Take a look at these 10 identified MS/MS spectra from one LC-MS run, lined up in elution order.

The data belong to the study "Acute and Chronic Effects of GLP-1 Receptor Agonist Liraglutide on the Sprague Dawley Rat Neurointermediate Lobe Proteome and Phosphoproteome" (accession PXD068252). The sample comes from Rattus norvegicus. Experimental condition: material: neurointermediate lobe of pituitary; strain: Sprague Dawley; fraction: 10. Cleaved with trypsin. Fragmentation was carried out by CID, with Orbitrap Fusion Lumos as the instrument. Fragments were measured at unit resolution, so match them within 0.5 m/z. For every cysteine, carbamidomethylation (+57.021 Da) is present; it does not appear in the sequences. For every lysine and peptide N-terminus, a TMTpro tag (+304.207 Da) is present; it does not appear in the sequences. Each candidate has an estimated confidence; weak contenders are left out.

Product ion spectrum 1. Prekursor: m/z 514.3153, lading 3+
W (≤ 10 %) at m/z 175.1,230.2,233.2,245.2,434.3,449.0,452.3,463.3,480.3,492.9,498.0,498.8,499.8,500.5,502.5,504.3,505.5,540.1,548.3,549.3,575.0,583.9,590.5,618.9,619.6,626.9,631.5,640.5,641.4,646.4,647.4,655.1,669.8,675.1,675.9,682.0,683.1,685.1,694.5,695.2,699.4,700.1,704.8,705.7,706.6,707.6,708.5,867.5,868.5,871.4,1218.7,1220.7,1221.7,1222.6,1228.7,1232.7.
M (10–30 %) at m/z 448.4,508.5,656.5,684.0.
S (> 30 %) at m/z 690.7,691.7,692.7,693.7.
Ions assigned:
- 508.5: p-H2O+++
- 684.0: b8++
- 448.4: b3++
- 640.5: b7++
- 549.3: y5+
- 646.4: y6+
- 583.9: b6++
- 675.1: b8-H2O++
- 540.1: y7++
- 175.1: y1+
- 575.0: b6-H2O++
- 647.4: y6+ M+1
Peptide: GTKPSSLSR
Posterior probability: 0.90
Bond coverage: 6 of 8; Source protein: Tyrosine 3-monooxygenase (Th, P04177); Taxon: Rattus norvegicus; Order not fixed by the main ion series: G1-T2

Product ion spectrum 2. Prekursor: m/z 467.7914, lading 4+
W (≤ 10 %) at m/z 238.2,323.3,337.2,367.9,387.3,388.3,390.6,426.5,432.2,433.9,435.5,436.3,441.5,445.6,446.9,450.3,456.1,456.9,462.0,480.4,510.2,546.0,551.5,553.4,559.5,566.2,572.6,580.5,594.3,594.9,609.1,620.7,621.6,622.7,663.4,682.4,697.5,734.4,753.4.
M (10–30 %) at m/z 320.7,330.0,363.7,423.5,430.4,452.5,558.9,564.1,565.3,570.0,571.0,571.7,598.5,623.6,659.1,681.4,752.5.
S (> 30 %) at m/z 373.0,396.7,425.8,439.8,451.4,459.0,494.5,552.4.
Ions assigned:
- 373.0: b4+++
- 396.7: b5+++
- 439.8: b6+++
- 494.5: b3++
- 451.4: y1+
- 552.4: y2+
- 425.8: b2++
- 681.4: y3+
- 558.9: b4++
- 752.5: y4+
- 659.1: b6++
- 452.5: y1+ M+1
- 553.4: y2+ M+1
- 663.4: y3-H2O+
- 682.4: y3+ M+1
- 753.4: y4+ M+1
- 441.5: y5++
Peptide: LKHEAETK
Posterior probability: 0.98
Bond coverage: 6 of 7; Order not fixed by the main ion series: L1-K2

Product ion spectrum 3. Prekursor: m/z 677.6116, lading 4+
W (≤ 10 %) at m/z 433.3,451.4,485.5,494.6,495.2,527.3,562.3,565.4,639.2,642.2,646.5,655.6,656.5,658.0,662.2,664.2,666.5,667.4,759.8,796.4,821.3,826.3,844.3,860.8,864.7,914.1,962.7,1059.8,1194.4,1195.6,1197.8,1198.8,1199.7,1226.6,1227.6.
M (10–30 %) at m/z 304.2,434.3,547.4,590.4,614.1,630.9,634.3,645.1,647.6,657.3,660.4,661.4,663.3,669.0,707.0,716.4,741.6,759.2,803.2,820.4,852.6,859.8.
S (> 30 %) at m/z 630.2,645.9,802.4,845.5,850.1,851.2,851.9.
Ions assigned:
- 802.4: b16+++ or y6-H2O+
- 630.2: b12+++
- 845.5: b17+++
- 741.6: b8++
- 759.2: b15+++ or y17+++
- 434.3: b1+
- 820.4: y6+
- 716.4: b14+++
- 614.1: y10++
- 304.2: y2+
- 707.0: y16+++
- 590.4: b2+
- 1226.6: y10+
- 821.3: y6+ M+1
- 1227.6: y10+ M+1
- 562.3: y4+
- 962.7: y14++
- 642.2: y14+++
- 433.3: y3+
- 565.4: y9++
- 864.7: b5-NH3+
- 1059.8: y16++
- 914.1: y13++
Peptide: ERPPPPAKPPPDEEEEER
Posterior probability: 0.95
Bond coverage: 11 of 17; Source protein: Ankyrin repeat and sterile alpha motif domain containing 1A (Anks1a, A0A8I6AJG9); Taxon: Rattus norvegicus; Order not fixed by the main ion series: P6-K8, P10-D12

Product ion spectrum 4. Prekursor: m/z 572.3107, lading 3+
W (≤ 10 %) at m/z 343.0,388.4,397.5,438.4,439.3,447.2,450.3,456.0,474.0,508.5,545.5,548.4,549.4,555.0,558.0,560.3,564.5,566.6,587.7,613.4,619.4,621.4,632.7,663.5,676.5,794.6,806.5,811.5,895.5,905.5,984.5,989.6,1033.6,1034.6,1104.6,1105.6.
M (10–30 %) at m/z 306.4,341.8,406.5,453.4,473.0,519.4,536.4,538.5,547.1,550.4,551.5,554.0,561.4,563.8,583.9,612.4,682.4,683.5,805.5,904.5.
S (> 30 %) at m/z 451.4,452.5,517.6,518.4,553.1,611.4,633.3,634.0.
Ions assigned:
- 553.1: b7++
- 451.4: y1+
- 517.6: b6++
- 611.4: y2+
- 612.4: y2+ M+1
- 341.8: y3++
- 306.4: y2++
- 682.4: y3+
- 805.5: b4+
- 904.5: b5+
- 406.5: y4++
- 676.5: b3+
- 806.5: b4+ M+1
- 1033.6: b6+
- 456.0: y5++
- 1104.6: b7+
- 811.5: y4+
Peptide: IEEEVEACK
Posterior probability: 0.99
Bond coverage: 6 of 8; Source protein: Microtubule-actin cross-linking factor 1 (Macf1, D3ZHV2); Taxon: Rattus norvegicus; Order not fixed by the main ion series: I1-E3

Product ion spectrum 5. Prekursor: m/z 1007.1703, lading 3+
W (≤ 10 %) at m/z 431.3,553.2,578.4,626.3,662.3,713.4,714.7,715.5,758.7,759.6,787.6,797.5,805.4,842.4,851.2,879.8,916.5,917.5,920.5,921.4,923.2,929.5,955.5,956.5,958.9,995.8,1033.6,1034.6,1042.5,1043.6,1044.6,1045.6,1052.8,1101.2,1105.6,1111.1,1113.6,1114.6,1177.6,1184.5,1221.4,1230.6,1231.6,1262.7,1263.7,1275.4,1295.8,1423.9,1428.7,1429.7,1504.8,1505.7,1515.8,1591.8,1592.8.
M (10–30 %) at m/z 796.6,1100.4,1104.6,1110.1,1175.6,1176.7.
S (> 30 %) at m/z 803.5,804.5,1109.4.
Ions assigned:
- 803.5: y6+
- 1109.4: b19++
- 804.5: y6+ M+1
- 1175.6: b8+
- 1104.6: b7+
- 1100.4: b19-H2O++
- 796.6: b13++
- 1176.7: b8+ M+1
- 1043.6: b18-H2O++
- 916.5: y7+
- 1504.8: b12+
- 1505.7: b12+ M+1
- 1262.7: b9+
- 1105.6: b7+ M+1
- 1033.6: b6+
- 1263.7: b9+ M+1
- 923.2: y17++
- 1592.8: b13+ M+1
- 1034.6: b6+ M+1
- 1591.8: b13+
- 1428.7: y12+
- 1429.7: y12+ M+1
- 431.3: y3+
- 920.5: b5+
- 917.5: y7+ M+1
- 578.4: y4+
- 1230.6: y10+
- 851.2: y15++
- 1231.6: y10+ M+1
- 662.3: b3+
- 921.4: b5+ M+1
- 1515.8: y13+
Peptide: EVEEELAASGGQSPTGEQIPQFQQR
Posterior probability: 0.99
Bond coverage: 14 of 24; Source protein: Microtubule-actin cross-linking factor 1 (Macf1, D3ZHV2); Taxon: Rattus norvegicus; Order not fixed by the main ion series: E1-E3, G11-Q12, P14-T15, G16-Q18, P20-Q21, Q23-R25

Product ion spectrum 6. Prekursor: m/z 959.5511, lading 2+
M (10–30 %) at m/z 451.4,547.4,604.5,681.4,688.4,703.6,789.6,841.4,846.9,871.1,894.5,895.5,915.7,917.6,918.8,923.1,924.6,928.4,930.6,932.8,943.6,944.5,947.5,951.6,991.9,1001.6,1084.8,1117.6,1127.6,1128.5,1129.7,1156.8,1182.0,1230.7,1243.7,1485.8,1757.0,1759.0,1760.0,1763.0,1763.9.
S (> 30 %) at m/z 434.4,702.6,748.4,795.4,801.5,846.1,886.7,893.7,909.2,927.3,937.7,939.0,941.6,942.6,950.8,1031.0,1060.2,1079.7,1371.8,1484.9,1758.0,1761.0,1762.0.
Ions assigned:
- 950.8: p-H2O++
- 1484.9: y14+
- 434.4: b1+
- 1371.8: y13+
- 801.5: y7+
- 1243.7: y11+
- 1230.7: b9+
- 1129.7: y10+
- 1117.6: b8+
- 688.4: y6+
- 1485.8: y14+ M+1
- 547.4: b2+
- 789.6: b5+
- 1001.6: y9+ or b7-NH3+
- 917.6: b6+
- 604.5: b3+
Peptide: ELGANQTVIASILER
Posterior probability: 0.99
Bond coverage: 8 of 14; Source protein: Transcription termination factor 2, mitochondrial (Mterf2, Q5XIE2); Taxon: Rattus norvegicus; Order not fixed by the main ion series: T7-V8, A10-R15

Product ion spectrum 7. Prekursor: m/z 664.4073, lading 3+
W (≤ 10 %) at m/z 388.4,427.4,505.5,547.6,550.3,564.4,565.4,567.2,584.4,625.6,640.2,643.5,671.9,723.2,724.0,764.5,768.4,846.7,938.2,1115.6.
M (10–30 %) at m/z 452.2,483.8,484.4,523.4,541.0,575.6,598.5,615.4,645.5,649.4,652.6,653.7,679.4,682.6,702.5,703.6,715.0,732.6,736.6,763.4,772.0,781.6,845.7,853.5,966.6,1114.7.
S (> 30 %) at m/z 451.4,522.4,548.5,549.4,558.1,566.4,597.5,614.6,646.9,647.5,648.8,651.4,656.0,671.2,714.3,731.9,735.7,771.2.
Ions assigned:
- 451.4: y1+
- 771.2: b12++
- 735.7: b11++
- 614.6: b9++
- 522.4: y2+
- 651.4: y3+
- 558.1: b8++
- 671.2: b10++
- 452.2: y1+ M+1
- 702.5: b4+
- 523.4: y2+ M+1
- 781.6: b5-H2O+
- 1114.7: b8+
- 645.5: y9++
- 1115.6: b8+ M+1
Peptide: LANVPDSILLEAK
Posterior probability: 0.90
Bond coverage: 6 of 12; Source protein: Pogo transposable element derived with ZNF domain (Pogz, A0ABK0LDR4); Taxon: Rattus norvegicus; Order not fixed by the main ion series: L1-V4, P5-I8

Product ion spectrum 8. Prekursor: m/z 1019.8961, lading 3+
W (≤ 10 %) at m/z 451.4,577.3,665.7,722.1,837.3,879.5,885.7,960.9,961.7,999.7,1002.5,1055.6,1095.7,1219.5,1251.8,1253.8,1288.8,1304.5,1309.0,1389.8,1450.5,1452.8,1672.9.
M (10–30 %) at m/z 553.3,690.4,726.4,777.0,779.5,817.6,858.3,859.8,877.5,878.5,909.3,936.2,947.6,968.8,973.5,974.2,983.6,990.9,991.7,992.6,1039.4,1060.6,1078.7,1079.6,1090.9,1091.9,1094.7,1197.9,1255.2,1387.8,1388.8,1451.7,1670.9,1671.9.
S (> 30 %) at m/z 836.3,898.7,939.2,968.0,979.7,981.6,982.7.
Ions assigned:
- 981.6: y9+
- 836.3: y15++
- 1387.8: b10+
- 1388.8: b10+ M+1
- 991.7: b6+
- 1039.4: b16++
- 1078.7: b7+
- 878.5: b5+
- 1090.9: y20++
- 990.9: y18++
- 1079.6: b7+ M+1
- 1670.9: y15+
- 779.5: b4+
- 992.6: b6+ M+1
- 1094.7: y10+
- 1060.6: b7-H2O+
- 553.3: b2+
- 1309.0: b21++
- 879.5: b5+ M+1
- 1095.7: y10+ M+1
- 885.7: y16++
- 1288.8: b9+
Peptide: TFPEVISPLVPLDNHIPENAQPGIR
Posterior probability: 0.90
Bond coverage: 10 of 24; Source protein: Syndecan-4 (Sdc4, P34901); Taxon: Rattus norvegicus; Order not fixed by the main ion series: T1-F2, P3-E4, P8-L9, P11-H15, P17-Q21, P22-R25

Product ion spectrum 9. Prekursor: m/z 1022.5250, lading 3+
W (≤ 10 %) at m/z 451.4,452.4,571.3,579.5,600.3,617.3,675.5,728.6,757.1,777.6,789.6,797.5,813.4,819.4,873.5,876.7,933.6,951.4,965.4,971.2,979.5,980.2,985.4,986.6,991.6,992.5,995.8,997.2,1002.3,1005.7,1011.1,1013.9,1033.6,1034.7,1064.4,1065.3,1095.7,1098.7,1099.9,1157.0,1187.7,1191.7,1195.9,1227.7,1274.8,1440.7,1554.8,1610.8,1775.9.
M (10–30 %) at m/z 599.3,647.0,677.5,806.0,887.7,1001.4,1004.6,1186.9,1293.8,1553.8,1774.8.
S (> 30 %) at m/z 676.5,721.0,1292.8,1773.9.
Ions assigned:
- 676.5: y3+
- 721.0: b10++
- 1773.9: b13+
- 1292.8: y9+
- 806.0: b12++
- 1774.8: b13+ M+1
- 1186.9: b19-H2O++
- 677.5: y3+ M+1
- 1293.8: y9+ M+1
- 647.0: y9++
- 1553.8: b11+
- 887.7: b13++
- 451.4: y1+
- 777.6: b11++
- 789.6: y4+
- 933.6: y6+
- 757.1: y11++
- 1554.8: b11+ M+1
- 1095.7: b17++
- 1440.7: b10+
- 728.6: y10++
- 1274.8: y9-H2O+
- 1098.7: b7+
- 1610.8: b12+
- 1227.7: b8+
- 876.7: y5+
- 813.4: y12++
- 985.4: b6+
- 579.5: y2+
Peptide: GCDSNFIENVLGYPDFGSIPQK
Posterior probability: 0.99
Bond coverage: 13 of 21; Source protein: SEC24 homolog B, COPII coat complex component (Sec24b, A0ABK0LR69); Taxon: Rattus norvegicus; Order not fixed by the main ion series: G1-F6, N9-V10, P14-F16

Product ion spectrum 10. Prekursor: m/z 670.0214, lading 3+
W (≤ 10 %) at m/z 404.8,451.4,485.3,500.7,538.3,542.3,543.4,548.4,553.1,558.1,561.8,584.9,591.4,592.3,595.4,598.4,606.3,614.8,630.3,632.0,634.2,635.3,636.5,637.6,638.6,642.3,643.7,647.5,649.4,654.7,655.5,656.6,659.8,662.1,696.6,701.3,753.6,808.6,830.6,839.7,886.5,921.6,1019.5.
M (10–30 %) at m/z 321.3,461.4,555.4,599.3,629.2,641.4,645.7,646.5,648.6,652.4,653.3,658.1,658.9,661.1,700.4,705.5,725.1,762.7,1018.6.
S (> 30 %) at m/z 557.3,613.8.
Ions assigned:
- 1018.6: b6-NH3+
- 705.5: b9++
- 599.3: y7+
- 700.4: y8+
- 762.7: b11++
- 725.1: b10-H2O++
- 830.6: b13-H2O++
- 485.3: y5+
- 808.6: b4+
- 921.6: b5+
- 1019.5: b6-NH3+ M+1
- 886.5: y9+
- 542.3: y6+
- 701.3: y8+ M+1
Peptide: ILNYLNSWTGGPGPQS
Posterior probability: 0.90
Bond coverage: 7 of 15; Source protein: RGD1566320 (Predicted) (Smim26, A6K766); Taxon: Rattus norvegicus; Order not fixed by the main ion series: I1-Y4, N6-S7, P12-S16